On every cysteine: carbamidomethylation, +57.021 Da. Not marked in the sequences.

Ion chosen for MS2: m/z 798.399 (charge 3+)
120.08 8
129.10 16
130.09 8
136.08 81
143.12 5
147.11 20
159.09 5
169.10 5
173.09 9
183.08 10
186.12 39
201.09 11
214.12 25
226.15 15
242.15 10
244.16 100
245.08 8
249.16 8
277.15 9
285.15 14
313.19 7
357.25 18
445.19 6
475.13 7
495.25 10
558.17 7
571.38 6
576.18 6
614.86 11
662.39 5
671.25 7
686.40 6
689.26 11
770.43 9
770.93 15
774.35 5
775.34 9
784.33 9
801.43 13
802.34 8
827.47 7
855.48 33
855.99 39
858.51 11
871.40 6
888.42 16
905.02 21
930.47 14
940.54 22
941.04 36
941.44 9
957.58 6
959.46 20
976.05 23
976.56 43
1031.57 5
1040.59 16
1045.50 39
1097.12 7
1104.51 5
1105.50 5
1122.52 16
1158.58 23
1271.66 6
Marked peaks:
147.11,y1
244.16,y2
357.25,y3
571.38,y5
686.40,y6
801.43,y7
930.47,y8
1045.50,y9
1158.58,y10
1271.66,y11
214.12,b2
285.15,b3
775.34,b9
888.42,b10
959.46,b11
1122.52,b12
129.10,y1-H2O
130.09,y1-NH3
226.15,y2-H2O
871.40,b10-NH3
941.44,b11-H2O
1104.51,b12-H2O
1105.50,b12-NH3
186.12,a2
242.15,internal-VAA
245.08,internal-DE
249.16,internal-YL-CO
277.15,internal-YL
445.19,internal-DDTL
475.13,internal-DEDD
136.08,imm(Y)
Peptide call: NVAAGM[Oxidation]TGGLAYLLDEDDTLLPK
Estimated confidence: secure
Cleavages seen: 15 of 22; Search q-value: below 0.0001

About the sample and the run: Experimental condition: organism: Arabidopsis thaliana; strain: Col-0; material: purified chloroplasts from rosette leaves; time: about 9 weeks after sowing; medium: potting mix, short day (10 h light); extract: PreOmics iST lysis, S-trap tryptic digest. Enzyme used for proteolysis: trypsin. The instrument in this experiment was Q Exactive HF; ions were fragmented by HCD.